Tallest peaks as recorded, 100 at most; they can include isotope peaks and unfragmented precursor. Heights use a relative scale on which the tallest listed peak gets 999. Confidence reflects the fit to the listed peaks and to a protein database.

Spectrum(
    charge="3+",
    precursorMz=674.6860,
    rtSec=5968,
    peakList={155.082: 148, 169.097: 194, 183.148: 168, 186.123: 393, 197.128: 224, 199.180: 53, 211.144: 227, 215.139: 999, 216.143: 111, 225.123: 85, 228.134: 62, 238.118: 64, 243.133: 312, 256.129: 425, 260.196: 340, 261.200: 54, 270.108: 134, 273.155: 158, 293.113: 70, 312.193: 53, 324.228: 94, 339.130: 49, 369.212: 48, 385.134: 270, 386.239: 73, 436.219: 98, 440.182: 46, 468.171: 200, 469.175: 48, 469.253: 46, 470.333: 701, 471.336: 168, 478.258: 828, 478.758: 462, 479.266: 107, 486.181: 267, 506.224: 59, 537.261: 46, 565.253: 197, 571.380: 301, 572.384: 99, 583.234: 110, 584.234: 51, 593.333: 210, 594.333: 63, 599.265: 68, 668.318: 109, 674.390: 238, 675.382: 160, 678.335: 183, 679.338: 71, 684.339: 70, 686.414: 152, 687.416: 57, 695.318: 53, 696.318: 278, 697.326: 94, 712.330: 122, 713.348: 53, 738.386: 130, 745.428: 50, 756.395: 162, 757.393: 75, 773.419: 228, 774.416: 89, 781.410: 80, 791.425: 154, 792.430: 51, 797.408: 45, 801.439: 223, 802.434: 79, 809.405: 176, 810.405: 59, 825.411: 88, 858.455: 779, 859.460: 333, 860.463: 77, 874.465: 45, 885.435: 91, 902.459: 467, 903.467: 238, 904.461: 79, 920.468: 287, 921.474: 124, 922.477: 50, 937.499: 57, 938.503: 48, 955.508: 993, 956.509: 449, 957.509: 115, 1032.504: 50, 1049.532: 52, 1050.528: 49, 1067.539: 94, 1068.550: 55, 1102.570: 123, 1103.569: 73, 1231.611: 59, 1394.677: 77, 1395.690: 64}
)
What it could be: {"ELLSK(cam)YEFPGDDTPIIK": "75%", "something else": "25%"}
Observed mass: 2021.036 Da
Fragment assignments: 155.08 int. PG, 183.15 int. PI-CO, 211.14 int. PI, 215.14 a2, 216.14 a2 13C, 225.12 b2-H2O, 243.13 b2, 260.20 y2, 261.20 y2 13C, 270.11 int. PGD, 273.16 int. SK(cam), 293.11 int. YE, 312.19 int. TPI, 324.23 int. PII, 385.13 int. PGDD, 386.24 int. LSK(cam), 436.22 int. SK(cam)Y, 440.18 int. YEF, 469.25 y9-H2O^2+, 470.33 y4, 471.34 y4 13C, 478.26 y9^2+, 478.76 y9^2+ 13C, 486.18 int. PGDDT, 571.38 y5, 572.38 y5 13C, 583.23 int. PGDDTP, 584.23 int. PGDDTP 13C, 686.41 y6, 687.42 y6 13C, 773.42 b6-H2O, 774.42 b6-H2O 13C, 791.43 b6, 792.43 b6 13C, 801.44 y7, 825.41 y14-NH3^2+, 858.46 y8, 859.46 y8 13C, 860.46 y8 13C2, 902.46 b7-H2O, 903.47 b7-H2O 13C, 920.47 b7, 921.47 b7 13C, 922.48 b7 13C2, 937.50 y9-H2O, 938.50 y9-H2O 13C, 955.51 y9, 956.51 y9 13C, 957.51 y9 13C2, 1049.53 b8-H2O, 1050.53 b8-H2O 13C, 1067.54 b8, 1068.55 b8 13C, 1102.57 y10, 1103.57 y10 13C, 1231.61 y11, 1394.68 y12, 1395.69 y12 13C

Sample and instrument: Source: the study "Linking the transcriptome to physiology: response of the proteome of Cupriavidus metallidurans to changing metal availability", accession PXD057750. This one is from Cupriavidus metallidurans CH34. Experimental condition: medium: Tris-buffered mineral salt medium with sodium gluconate. Cleaved with trypsin. Instrument and fragmentation method: Orbitrap Exploris 480, HCD.